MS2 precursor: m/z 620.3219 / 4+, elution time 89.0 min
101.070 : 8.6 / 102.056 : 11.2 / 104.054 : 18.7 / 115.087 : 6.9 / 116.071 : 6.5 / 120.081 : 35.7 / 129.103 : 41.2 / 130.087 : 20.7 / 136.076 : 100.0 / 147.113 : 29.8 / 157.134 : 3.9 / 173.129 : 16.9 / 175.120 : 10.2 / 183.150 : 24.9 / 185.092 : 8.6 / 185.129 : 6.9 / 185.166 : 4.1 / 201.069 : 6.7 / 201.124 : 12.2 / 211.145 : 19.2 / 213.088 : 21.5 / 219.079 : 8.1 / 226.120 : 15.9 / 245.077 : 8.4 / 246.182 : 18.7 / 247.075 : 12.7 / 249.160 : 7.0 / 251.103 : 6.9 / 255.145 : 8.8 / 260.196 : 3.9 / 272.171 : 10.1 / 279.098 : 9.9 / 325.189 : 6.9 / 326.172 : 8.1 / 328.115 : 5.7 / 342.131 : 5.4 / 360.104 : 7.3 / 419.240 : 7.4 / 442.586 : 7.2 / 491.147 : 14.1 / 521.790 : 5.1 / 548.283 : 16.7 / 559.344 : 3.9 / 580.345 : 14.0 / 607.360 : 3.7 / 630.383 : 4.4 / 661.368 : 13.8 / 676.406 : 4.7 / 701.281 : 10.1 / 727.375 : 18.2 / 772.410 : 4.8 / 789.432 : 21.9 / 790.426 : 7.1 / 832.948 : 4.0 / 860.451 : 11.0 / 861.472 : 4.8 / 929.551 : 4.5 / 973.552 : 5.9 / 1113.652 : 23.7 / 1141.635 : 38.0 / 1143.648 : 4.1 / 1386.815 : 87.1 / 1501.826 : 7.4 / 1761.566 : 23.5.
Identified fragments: E immonium at 102.056 | M immonium at 104.054 | y1-H2O+ at 129.103 | y1-NH3+ at 130.087 | Y immonium at 136.076 | y1+ at 147.113 | y3++ at 173.129 | a2+ at 219.079 | y2+ at 246.182 | b2+ at 247.075 | DPL internal at 326.172 | DPD internal at 328.115 | EDP internal at 342.131 | DED internal at 360.104 | b4+ at 491.147 | y6+ at 676.406 | b6+ at 701.281 | y14++ at 832.948 | y12+ at 1386.815 | y13+ at 1501.826
Candidate: MDEDPLLYDPDLTKRPAYVVK
Confidence: 99%
Chemical formula: C112H176N26O35S; Monoisotopic mass: 2477.2512 Da; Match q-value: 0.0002; Measured neutral mass: 2477.258 Da

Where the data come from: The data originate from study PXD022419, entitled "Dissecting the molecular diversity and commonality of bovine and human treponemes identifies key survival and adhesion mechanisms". Conditions of this sample: organism: Treponema sp. T19; material: cell pellet. For digestion, trypsin was used. The instrument was Q Exactive.